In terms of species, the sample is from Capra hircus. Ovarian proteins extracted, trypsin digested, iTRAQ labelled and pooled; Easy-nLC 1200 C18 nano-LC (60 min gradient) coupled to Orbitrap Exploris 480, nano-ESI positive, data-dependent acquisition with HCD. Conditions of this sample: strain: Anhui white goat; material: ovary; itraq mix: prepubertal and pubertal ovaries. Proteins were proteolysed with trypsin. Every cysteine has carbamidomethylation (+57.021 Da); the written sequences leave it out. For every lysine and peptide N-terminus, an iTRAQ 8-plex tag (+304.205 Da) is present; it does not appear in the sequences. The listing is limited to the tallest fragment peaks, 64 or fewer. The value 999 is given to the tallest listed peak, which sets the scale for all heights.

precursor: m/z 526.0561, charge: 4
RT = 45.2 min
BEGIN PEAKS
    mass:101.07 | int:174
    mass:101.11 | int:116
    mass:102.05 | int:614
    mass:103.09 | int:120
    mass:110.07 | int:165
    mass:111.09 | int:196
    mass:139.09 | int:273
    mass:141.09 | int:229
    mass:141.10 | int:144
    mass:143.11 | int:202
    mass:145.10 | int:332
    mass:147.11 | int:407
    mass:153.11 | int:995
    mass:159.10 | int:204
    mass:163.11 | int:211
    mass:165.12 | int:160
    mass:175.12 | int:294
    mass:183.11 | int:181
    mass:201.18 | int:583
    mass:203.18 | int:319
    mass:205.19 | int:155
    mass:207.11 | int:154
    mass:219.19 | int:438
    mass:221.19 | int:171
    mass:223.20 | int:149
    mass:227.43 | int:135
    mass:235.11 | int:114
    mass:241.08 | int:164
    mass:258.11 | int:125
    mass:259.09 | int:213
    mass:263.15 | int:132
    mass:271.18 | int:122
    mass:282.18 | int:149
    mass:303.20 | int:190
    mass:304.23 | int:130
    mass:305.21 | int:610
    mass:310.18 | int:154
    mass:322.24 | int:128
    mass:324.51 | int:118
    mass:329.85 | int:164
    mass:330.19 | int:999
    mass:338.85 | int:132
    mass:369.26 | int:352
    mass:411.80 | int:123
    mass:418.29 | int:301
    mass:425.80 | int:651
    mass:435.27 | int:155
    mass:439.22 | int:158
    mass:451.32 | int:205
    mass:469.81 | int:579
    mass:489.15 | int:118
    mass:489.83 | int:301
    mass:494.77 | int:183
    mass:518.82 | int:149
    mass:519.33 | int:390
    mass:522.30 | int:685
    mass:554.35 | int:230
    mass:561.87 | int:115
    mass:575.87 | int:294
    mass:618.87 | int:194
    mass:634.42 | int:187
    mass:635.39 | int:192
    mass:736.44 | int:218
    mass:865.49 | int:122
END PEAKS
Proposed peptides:
1. LKQEEETLSFIR | 0.99
Modified residues: only the fixed ones | Precursor mass error: -4.2 ppm | Intensity explained: 26% | Cleavages seen: 10 of 11 | Neutral mass: 2100.195 Da
Peak identities:
175.12: y1
435.27: y3
522.30: y4
635.39: y5
736.44: y6
865.49: y7
418.29: b1
425.80: b2(2+)
489.83: b3(2+)
554.35: b4(2+)
618.87: b5(2+)
271.18: y2-17
101.07: imm(Q)
102.05: imm(E)